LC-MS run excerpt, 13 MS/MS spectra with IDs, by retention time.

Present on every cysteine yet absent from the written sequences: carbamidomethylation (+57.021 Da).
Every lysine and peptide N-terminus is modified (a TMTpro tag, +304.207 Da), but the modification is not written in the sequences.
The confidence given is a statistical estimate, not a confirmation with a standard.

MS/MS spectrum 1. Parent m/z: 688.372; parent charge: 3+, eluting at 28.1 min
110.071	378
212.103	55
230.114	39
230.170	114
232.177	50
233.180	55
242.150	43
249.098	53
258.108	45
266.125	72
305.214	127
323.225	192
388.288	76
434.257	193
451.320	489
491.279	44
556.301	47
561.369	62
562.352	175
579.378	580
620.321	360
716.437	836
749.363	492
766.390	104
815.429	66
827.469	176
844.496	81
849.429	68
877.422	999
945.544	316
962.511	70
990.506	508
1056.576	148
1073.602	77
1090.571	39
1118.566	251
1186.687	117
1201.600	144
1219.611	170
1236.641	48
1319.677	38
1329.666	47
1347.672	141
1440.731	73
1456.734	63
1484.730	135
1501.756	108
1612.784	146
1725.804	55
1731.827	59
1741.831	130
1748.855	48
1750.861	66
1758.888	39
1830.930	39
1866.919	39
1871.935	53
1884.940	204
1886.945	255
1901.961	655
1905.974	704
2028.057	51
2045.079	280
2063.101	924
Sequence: EGEEQLQTQHQK
Match confidence: 0.99
Interpreted peaks: 110.07 is imm H; 212.10 is internal QT-H2O; 230.11 is internal QT; 242.15 is internal QL; 258.11 is internal EQ; 266.13 is internal QH; 305.21 is intact tag; 434.26 is b1; 451.32 is y1; 491.28 is b2; 561.37 is y2-H2O; 562.35 is y2-NH3; 579.38 is y2; 620.32 is b3; 716.44 is y3; 749.36 is b4; 815.43 is y11^2; 827.47 is y4-NH3; 844.50 is y4; 849.43 is a5; 877.42 is b5; 945.54 is y5; 962.51 is a6; 990.51 is b6; 1056.58 is y6-NH3; 1073.60 is y6; 1090.57 is a7; 1118.57 is b7; 1186.69 is y7; 1201.60 is b8-H2O; 1219.61 is b8; 1319.68 is a9; 1329.67 is b9-H2O; 1347.67 is b9; 1456.73 is a10; 1484.73 is b10; 1612.78 is b11; 2063.10 is precursor

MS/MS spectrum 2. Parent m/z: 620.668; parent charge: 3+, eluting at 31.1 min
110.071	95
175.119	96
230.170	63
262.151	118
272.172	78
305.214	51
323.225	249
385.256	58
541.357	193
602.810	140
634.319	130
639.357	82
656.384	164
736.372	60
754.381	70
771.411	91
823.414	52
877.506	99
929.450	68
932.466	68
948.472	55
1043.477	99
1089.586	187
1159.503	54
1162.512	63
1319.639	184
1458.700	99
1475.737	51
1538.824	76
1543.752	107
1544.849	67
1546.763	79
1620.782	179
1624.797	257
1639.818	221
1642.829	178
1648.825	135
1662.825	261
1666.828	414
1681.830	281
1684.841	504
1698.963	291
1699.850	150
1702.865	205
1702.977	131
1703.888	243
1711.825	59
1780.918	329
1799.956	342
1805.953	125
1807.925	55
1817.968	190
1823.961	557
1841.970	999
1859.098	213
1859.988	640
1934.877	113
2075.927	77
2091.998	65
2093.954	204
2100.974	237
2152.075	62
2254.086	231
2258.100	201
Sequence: ESSLRPDDDRIPR
Match confidence: 0.90
Interpreted peaks: 175.12 is y1; 272.17 is y2; 305.21 is intact tag; 385.26 is y3; 541.36 is y4; 602.81 is b8^2; 639.36 is y5-NH3; 656.38 is y5; 754.38 is y6-NH3; 771.41 is y6; 877.51 is b5; 1089.59 is b7; 1319.64 is b9; 1475.74 is b10; 1859.99 is precursor

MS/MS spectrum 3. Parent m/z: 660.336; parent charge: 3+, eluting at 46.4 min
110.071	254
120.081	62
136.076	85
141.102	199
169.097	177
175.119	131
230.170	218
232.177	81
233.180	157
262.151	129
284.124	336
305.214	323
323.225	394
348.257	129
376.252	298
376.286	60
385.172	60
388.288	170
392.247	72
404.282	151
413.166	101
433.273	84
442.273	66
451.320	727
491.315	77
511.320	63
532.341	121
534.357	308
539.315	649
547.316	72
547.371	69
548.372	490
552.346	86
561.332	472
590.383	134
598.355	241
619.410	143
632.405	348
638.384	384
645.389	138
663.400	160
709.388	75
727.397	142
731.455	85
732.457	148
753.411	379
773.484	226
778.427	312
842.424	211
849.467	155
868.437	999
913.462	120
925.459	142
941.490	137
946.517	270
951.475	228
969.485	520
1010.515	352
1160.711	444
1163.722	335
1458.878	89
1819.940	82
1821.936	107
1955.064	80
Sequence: AYVDDTPADEM[+15.9949]K
Match confidence: 0.99
Interpreted peaks: 136.08 is imm Y; 284.12 is internal PAD; 305.21 is intact tag; 348.26 is a1; 376.25 is b1; 385.17 is internal DTPA; 413.17 is internal PADE; 451.32 is y1; 511.32 is a2; 534.36 is y2-CH4SO; 539.32 is b2; 598.36 is y2; 638.38 is b3; 663.40 is y3-CH4SO; 709.39 is y3-H2O; 727.40 is y3; 753.41 is b4; 778.43 is y4-CH4SO; 842.42 is y4; 849.47 is y5-CH4SO; 868.44 is b5; 913.46 is y5; 941.49 is a6; 946.52 is y6-CH4SO; 951.48 is b6-H2O; 969.49 is b6; 1010.52 is y6

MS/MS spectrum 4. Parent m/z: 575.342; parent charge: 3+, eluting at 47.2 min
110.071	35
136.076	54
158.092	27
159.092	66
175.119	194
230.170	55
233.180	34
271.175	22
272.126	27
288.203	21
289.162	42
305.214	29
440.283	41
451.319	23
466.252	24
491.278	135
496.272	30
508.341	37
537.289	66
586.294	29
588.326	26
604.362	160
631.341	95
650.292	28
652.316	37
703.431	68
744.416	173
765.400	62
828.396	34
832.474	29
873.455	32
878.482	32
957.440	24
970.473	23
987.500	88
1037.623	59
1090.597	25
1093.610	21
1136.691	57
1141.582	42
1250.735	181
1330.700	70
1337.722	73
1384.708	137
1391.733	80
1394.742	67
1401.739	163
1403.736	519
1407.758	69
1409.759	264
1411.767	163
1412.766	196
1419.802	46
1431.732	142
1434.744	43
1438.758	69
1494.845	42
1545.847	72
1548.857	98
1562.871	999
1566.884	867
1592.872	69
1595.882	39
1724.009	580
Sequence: KNEGVNWLR
Match confidence: 0.90
Interpreted peaks: 158.09 is y1-NH3; 159.09 is imm W; 175.12 is y1; 271.18 is y2-NH3; 288.20 is y2; 305.21 is intact tag; 588.33 is y4; 744.42 is y6; 873.46 is y7; 970.47 is y8-NH3; 987.50 is y8; 1037.62 is b4; 1136.69 is b5; 1250.74 is b6; 1724.01 is precursor

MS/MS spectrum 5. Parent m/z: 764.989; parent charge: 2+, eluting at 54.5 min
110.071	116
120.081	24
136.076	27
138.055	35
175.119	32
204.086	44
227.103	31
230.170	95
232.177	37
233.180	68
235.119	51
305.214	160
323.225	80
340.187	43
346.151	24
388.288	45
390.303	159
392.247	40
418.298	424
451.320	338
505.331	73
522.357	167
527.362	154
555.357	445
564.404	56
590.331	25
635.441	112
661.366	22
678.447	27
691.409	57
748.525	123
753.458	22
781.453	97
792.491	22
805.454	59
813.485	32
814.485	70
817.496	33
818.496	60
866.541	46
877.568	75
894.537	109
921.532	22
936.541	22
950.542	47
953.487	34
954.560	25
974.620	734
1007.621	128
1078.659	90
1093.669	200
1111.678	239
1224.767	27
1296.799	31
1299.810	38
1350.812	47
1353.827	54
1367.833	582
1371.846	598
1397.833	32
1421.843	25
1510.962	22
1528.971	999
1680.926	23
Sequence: IHPELLAK
Match confidence: 0.99
Interpreted peaks: 110.07 is imm H; 227.10 is internal PE; 235.12 is internal HP; 305.21 is intact tag; 340.19 is internal PEL; 390.30 is a1; 418.30 is b1; 451.32 is y1; 505.33 is y2-NH3; 522.36 is y2; 527.36 is a2; 555.36 is b2; 635.44 is y3; 748.53 is y4; 753.46 is a4; 781.45 is b4; 866.54 is a5; 877.57 is y5; 894.54 is b5; 974.62 is y6; 1007.62 is b6; 1078.66 is b7; 1093.67 is y7-H2O; 1111.68 is y7; 1528.97 is precursor

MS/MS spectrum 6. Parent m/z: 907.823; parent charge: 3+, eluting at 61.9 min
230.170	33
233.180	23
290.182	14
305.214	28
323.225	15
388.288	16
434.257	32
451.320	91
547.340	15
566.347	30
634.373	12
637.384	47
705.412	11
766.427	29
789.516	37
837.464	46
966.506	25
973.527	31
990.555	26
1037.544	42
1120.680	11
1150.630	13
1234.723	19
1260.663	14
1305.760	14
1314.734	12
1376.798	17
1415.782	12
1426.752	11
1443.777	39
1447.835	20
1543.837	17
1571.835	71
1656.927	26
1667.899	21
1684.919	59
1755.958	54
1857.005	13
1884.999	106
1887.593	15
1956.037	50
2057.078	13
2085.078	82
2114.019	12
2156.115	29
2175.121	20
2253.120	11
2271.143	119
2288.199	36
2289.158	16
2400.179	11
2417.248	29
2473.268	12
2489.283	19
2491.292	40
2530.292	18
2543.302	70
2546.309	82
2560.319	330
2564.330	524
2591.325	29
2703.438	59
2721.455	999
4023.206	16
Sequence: ELSAERPLNEQIAEAEADK
Match confidence: 0.99
Interpreted peaks: 305.21 is intact tag; 434.26 is b1; 451.32 is y1; 547.34 is b2; 566.35 is y2; 634.37 is b3; 637.38 is y3; 705.41 is b4; 766.43 is y4; 837.46 is y5; 966.51 is y6; 973.53 is b6-NH3; 990.56 is b6; 1037.54 is y7; 1150.63 is y8; 1314.73 is b9; 1415.78 is a10; 1426.75 is b10-NH3; 1443.78 is b10; 1543.84 is a11; 1571.84 is b11; 1656.93 is a12; 1667.90 is b12-NH3; 1684.92 is b12; 1755.96 is b13; 1857.01 is a14; 1885.00 is b14; 1956.04 is b15; 2057.08 is a16; 2085.08 is b16; 2156.12 is b17; 2175.12 is y17; 2253.12 is b18-H2O; 2271.14 is b18; 2288.20 is y18; 2721.46 is precursor

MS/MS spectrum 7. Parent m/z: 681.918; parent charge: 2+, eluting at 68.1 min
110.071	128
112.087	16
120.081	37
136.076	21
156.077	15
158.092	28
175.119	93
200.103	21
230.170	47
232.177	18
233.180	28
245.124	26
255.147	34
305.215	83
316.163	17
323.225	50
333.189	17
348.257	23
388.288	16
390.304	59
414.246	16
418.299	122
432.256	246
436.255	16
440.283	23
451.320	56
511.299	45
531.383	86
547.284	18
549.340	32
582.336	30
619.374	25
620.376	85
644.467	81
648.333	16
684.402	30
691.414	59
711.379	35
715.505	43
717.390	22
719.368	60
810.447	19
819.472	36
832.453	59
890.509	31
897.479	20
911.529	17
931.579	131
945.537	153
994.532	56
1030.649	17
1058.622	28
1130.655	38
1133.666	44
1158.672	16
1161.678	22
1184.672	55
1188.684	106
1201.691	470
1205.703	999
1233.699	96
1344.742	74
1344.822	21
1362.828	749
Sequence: ILIATDVASR
Match confidence: 0.90
Runners-up: ILLATDVASR (0.05)
Interpreted peaks (first sequence): 112.09 is imm R-NH3; 158.09 is y1-NH3; 175.12 is y1; 245.12 is y2-NH3; 305.22 is intact tag; 316.16 is y3-NH3; 333.19 is y3; 390.30 is a1; 414.25 is y4-H2O; 418.30 is b1; 432.26 is y4; 531.38 is b2; 547.28 is y5; 644.47 is b3; 648.33 is y6; 715.51 is b4; 719.37 is y7; 832.45 is y8; 931.58 is b6; 945.54 is y9; 1030.65 is b7; 1362.83 is precursor

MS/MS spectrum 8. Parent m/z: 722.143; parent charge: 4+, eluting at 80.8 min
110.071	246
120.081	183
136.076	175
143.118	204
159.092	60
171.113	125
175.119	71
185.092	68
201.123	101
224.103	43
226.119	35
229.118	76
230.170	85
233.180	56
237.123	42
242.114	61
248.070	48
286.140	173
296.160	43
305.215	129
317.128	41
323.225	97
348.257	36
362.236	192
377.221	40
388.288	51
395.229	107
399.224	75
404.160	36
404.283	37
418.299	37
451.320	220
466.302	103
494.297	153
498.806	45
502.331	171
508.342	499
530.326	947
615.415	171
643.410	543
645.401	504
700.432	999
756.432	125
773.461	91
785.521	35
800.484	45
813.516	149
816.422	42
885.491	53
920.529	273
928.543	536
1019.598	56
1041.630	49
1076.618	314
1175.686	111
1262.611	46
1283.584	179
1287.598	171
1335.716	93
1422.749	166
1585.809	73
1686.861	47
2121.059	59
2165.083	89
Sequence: GPAIGIDLGTTYSCVGVFQHGK
Match confidence: 0.99
Interpreted peaks: 110.07 is imm H; 120.08 is imm F; 136.08 is imm Y; 143.12 is internal IG-CO; 171.11 is internal IG; 201.12 is internal ID-CO; 229.12 is internal ID; 248.07 is internal SC; 286.14 is internal GID; 305.22 is intact tag; 317.13 is internal CVG; 362.24 is b1; 399.22 is internal IGID; 404.16 is internal SCVG; 451.32 is y1; 502.33 is a3; 508.34 is y2; 530.33 is b3; 615.42 is a4; 643.41 is b4; 645.40 is y3; 700.43 is b5; 756.43 is y4-NH3; 773.46 is y4; 785.52 is a6; 813.52 is b6; 920.53 is y5; 928.54 is b7; 1019.60 is y6; 1041.63 is b8; 1076.62 is y7; 1175.69 is y8; 1335.72 is y9; 1422.75 is y10; 1585.81 is y11; 1686.86 is y12

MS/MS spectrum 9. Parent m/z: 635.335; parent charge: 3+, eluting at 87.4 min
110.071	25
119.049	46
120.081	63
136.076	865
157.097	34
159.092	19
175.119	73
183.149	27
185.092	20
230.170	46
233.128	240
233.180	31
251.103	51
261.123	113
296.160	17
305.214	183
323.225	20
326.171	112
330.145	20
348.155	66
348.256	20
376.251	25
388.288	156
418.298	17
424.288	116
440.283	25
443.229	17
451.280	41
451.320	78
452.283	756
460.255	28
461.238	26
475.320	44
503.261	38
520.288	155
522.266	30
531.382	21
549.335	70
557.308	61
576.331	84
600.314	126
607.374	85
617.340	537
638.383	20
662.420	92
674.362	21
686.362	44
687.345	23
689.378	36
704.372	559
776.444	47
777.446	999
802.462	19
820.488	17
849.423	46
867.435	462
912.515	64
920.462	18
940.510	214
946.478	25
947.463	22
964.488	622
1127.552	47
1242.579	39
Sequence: FPIDYPYSPPTFR
Match confidence: 0.99
Interpreted peaks: 120.08 is imm F; 136.08 is imm Y; 157.10 is internal SP-CO; 175.12 is y1; 185.09 is internal SP; 233.13 is internal YP-CO; 251.10 is internal YS; 261.12 is internal YP; 296.16 is internal PPT; 305.21 is intact tag; 326.17 is internal PID; 330.15 is internal PYS-H2O; 348.16 is internal PYS; 424.29 is a1; 443.23 is internal PPTF; 452.28 is b1; 503.26 is y4-NH3; 520.29 is y4; 549.34 is b2; 600.31 is y5-NH3; 617.34 is y5; 662.42 is b3; 686.36 is y6-H2O; 687.35 is y6-NH3; 704.37 is y6; 777.45 is b4; 849.42 is y7-H2O; 867.44 is y7; 912.52 is a5; 940.51 is b5; 946.48 is y8-H2O; 947.46 is y8-NH3; 964.49 is y8; 1127.55 is y9; 1242.58 is y10

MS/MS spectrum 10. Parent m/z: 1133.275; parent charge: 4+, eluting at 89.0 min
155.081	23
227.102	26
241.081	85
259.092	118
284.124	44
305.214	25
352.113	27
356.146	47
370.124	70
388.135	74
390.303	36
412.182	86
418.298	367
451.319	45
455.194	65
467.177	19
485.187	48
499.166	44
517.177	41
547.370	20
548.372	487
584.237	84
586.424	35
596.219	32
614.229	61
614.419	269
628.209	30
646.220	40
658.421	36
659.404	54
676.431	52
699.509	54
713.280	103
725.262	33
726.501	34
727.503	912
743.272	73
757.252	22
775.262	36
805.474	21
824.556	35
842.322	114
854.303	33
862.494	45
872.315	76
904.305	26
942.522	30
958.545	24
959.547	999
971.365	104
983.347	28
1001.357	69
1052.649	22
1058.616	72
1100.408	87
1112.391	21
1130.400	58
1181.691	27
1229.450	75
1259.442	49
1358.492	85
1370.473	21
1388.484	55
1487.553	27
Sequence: LPVLPPMEEEEEEEEPEEEEEEEEEEVPGEQPK
Match confidence: 0.90
Interpreted peaks: 155.08 is internal PG; 227.10 is internal EP; 241.08 is internal EE-H2O; 259.09 is internal EE; 284.12 is internal PGE; 305.21 is intact tag; 356.15 is internal EEP; 370.12 is internal EEE-H2O; 388.14 is internal EEE; 390.30 is a1; 412.18 is internal PGEQ; 418.30 is b1; 451.32 is y1; 455.19 is internal PPME; 485.19 is internal EEEP; 517.18 is internal EEEE; 548.37 is y2; 584.24 is internal PPMEE; 586.42 is a3; 614.23 is internal PEEEE; 614.42 is b3; 658.42 is y3-H2O; 659.40 is y3-NH3; 676.43 is y3; 699.51 is a4; 713.28 is internal PPMEEE; 727.50 is b4; 743.27 is internal PEEEEE; 805.47 is y4; 824.56 is b5; 862.49 is y5; 942.52 is y6-NH3; 959.55 is y6; 1052.65 is b7; 1058.62 is y7; 1181.69 is b8

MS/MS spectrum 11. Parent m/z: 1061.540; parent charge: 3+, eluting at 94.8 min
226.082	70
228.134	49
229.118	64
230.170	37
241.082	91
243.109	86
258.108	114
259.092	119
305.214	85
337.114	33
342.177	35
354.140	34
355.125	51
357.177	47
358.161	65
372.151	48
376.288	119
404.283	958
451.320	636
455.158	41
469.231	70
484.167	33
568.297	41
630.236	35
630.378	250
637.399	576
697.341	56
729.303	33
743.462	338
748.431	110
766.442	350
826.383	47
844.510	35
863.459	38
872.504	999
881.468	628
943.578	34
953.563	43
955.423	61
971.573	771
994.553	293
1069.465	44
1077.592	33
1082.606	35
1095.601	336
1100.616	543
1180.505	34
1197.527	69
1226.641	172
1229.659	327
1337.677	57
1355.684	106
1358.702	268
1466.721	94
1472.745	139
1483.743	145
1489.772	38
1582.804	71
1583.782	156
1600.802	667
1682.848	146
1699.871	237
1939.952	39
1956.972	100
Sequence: VPELEVEEENQVQEMTLDEWK
Match confidence: 0.99
Interpreted peaks: 228.13 is internal QV; 229.12 is internal EV; 241.08 is internal EE-H2O; 243.11 is internal NQ; 258.11 is internal QE; 259.09 is internal EE; 305.21 is intact tag; 342.18 is internal NQV; 354.14 is internal ENQ-H2O; 357.18 is internal VQE; 358.16 is internal EVE; 372.15 is internal ENQ; 376.29 is a1; 404.28 is b1; 451.32 is y1; 469.23 is internal PELE; 568.30 is internal PELEV; 630.38 is b3; 637.40 is y2; 697.34 is internal PELEVE; 743.46 is b4; 748.43 is y3-H2O; 766.44 is y3; 844.51 is a5; 863.46 is y4-H2O; 872.50 is b5; 881.47 is y4; 943.58 is a6; 953.56 is b6-H2O; 971.57 is b6; 994.55 is y5; 1077.59 is y6-H2O; 1082.61 is b7-H2O; 1095.60 is y6; 1100.62 is b7; 1226.64 is y7; 1229.66 is b8; 1337.68 is y8-H2O; 1355.68 is y8; 1358.70 is b9; 1466.72 is y9-NH3; 1472.75 is b10; 1483.74 is y9; 1582.80 is y10; 1583.78 is b11-NH3; 1600.80 is b11; 1682.85 is b12-NH3; 1699.87 is b12; 1939.95 is b14-NH3; 1956.97 is b14

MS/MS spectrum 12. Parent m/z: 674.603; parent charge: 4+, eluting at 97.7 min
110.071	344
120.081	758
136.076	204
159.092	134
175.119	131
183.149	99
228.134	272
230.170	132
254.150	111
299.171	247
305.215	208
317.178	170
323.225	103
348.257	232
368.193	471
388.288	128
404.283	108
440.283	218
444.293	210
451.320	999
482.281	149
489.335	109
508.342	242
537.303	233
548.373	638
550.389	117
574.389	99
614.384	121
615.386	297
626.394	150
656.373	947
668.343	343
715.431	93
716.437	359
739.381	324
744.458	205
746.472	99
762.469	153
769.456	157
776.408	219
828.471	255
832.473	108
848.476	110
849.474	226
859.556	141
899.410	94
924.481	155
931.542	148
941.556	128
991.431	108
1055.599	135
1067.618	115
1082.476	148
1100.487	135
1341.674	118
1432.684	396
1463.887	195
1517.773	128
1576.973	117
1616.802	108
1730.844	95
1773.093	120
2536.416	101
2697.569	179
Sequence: TMMACGGSIQTSVNALIPDVLGR
Match confidence: 0.90
Interpreted peaks: 175.12 is y1; 299.17 is internal NAL; 305.22 is intact tag; 444.29 is y4; 537.30 is b2; 656.37 is y6; 668.34 is b3; 739.38 is b4; 769.46 is y7; 899.41 is b5; 1067.62 is y10; 1082.48 is b8-H2O; 1100.49 is b8

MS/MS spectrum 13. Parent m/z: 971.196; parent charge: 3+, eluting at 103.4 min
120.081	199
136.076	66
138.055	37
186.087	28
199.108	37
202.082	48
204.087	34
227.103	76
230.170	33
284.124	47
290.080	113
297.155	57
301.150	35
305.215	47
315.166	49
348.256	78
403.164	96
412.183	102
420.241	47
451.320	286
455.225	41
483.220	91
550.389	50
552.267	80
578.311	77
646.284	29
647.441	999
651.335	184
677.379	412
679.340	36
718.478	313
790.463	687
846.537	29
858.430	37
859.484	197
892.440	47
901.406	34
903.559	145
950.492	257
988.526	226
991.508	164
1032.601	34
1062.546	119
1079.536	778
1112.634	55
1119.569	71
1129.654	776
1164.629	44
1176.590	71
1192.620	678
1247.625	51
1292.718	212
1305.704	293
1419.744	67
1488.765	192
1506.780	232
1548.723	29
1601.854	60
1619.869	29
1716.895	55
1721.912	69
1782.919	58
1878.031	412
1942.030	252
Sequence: DGTVLCELINSLYPEGQAPVK
Match confidence: 0.99
Interpreted peaks: 136.08 is imm Y; 186.09 is internal GQ; 199.11 is internal PE-CO; 202.08 is internal NS; 227.10 is internal PE; 284.12 is internal PEG; 290.08 is internal CE; 297.16 is internal QAP; 305.22 is intact tag; 315.17 is internal INS; 403.16 is internal LCE; 412.18 is internal PEGQ; 420.24 is b1; 451.32 is y1; 483.22 is internal PEGQA; 550.39 is y2; 578.31 is b3; 647.44 is y3; 677.38 is b4; 718.48 is y4; 790.46 is b5; 846.54 is y5; 903.56 is y6; 950.49 is b6; 1032.60 is y7; 1079.54 is b7; 1112.63 is y8-NH3; 1129.65 is y8; 1164.63 is a8; 1192.62 is b8; 1292.72 is y9; 1305.70 is b9; 1419.74 is b10; 1488.77 is b11-H2O; 1506.78 is b11; 1601.85 is b12-H2O; 1619.87 is b12; 1782.92 is b13

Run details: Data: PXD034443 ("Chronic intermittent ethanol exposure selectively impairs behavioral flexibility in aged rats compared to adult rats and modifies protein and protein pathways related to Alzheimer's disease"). Taxonomy: Rattus norvegicus. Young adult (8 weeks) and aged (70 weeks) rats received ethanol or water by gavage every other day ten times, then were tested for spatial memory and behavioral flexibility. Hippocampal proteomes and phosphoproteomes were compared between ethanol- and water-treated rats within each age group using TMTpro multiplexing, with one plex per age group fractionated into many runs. Experimental condition: material: hippocampus; time: aged (70 weeks old at start); tmt mix: ethanol gavage and water gavage rats; fraction: 12. The digest was prepared with trypsin. Instrument used: Q Exactive HF.